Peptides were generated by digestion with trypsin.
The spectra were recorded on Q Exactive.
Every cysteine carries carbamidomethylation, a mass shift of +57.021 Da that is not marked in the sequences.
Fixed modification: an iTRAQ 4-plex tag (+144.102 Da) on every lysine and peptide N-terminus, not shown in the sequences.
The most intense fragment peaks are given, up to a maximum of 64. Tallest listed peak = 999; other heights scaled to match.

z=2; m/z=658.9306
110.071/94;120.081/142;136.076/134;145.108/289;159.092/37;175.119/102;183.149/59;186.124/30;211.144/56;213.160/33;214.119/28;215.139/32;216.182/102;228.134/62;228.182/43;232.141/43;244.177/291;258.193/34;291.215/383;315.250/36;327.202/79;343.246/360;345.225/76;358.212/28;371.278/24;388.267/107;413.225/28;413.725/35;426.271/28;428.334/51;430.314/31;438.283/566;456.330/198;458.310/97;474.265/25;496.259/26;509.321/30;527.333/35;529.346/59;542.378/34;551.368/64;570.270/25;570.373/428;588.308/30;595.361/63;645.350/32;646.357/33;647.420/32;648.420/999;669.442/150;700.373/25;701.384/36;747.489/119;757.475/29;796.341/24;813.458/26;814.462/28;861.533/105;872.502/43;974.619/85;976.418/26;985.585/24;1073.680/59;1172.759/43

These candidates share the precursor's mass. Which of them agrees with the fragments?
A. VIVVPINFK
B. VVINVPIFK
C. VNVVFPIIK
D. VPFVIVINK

B, which is VVINVPIFK. Matching the b and y ions to the spectrum gives 6 for A, 13 for B, 3 for C and 3 for D.

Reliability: 99%
Peak annotations: 291.215 [y1] | 438.283 [y2] | 551.368 [y3] | 648.420 [y4] | 747.489 [y5] | 861.533 [y6] | 974.619 [y7] | 1073.680 [y8] | 244.177 [b1] | 343.246 [b2] | 456.330 [b3] | 570.373 [b4] | 669.442 [b5] | 216.182 [a1] | 315.250 [a2] | 428.334 [a3] | 542.378 [a4] | 183.149 [int PI-CO] | 186.124 [int NV-CO] | 211.144 [int PI] | 213.160 [int VI] | 214.119 [int NV] | 228.134 [int IN] | 327.202 [int VIN] | 358.212 [int PIF] | 426.271 [int VINV] | 120.081 [imm F] | 145.108 [intact tag]